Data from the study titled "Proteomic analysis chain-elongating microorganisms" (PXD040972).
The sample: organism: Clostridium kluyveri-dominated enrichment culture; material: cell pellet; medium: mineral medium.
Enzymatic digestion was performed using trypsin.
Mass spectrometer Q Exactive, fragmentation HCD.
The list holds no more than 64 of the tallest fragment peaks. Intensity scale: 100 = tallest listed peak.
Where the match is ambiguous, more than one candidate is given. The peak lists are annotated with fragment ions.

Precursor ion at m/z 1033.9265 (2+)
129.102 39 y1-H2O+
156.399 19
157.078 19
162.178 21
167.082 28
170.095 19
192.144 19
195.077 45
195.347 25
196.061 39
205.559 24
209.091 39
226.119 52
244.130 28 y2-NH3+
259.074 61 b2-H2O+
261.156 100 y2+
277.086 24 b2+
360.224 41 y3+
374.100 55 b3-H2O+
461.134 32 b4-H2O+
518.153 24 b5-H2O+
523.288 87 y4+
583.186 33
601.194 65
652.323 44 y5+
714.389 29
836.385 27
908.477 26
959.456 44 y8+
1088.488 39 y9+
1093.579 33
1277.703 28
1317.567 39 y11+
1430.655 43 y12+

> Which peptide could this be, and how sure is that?
EM[+15.9949]DSGTLNDEGSYEYVNK (near certain)